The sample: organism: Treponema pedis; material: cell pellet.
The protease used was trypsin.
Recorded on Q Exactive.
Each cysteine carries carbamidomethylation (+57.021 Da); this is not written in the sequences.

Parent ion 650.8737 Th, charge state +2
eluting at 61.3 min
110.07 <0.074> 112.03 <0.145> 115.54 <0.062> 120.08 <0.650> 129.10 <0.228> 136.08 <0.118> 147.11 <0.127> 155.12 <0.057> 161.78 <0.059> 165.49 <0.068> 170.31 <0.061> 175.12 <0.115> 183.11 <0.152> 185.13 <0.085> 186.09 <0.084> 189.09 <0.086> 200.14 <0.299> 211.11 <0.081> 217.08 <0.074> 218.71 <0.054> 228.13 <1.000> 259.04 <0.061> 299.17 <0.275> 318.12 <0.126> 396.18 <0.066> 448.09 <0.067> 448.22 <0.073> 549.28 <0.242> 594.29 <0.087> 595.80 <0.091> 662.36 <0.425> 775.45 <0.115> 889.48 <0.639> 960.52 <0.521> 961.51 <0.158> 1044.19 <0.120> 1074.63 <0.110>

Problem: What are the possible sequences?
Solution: {"INIANLITLCR": "firm, 99%"}

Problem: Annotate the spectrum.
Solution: b2 (228.13); y7 (889.48); y8 (960.52); y5 (662.36); a2 (200.14); int NIA (299.17); y4 (549.28); y2-NH3 (318.12); y1 (175.12); y6 (775.45); int IA (185.13); int AN (186.09); b2-NH3 (211.11)

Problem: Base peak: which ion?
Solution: m/z 228.13 corresponds to b2, i.e. the first 2 residues (IN), charge 1+.

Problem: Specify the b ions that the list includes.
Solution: b2.

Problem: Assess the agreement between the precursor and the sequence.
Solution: Calculation gives m/z 650.8739, hence an error of -0.3 ppm.

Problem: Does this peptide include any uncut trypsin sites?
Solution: Zero missed sites.